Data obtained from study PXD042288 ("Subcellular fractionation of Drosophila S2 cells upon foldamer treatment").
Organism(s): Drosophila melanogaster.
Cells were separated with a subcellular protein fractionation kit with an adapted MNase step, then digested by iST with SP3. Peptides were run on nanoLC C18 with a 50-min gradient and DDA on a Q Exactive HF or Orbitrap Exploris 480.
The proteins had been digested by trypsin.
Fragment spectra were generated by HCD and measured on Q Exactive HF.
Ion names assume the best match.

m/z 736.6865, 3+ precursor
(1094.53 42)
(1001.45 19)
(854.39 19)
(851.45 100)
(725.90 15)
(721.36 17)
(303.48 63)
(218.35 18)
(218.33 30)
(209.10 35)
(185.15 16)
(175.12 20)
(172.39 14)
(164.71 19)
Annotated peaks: y1 +R at 175.12, y7 at 851.45, y9 +NE at 1094.53, b2 +AH at 209.10, b8 at 854.39, b9 +M[Oxidation] at 1001.45, b7-H2O at 721.36
Candidate peptides:
#1 AHTQSTIDM[Oxidation]LNEPQNSLHR [90%]
Theoretical neutral mass: 2207.0389 Da; Precursor mass error: -0.6 ppm; Cleavages seen: 6 of 18; From protein: MICOS complex subunit (Mic26-27, Q9VEY5); Location: 102-120; Species: Drosophila melanogaster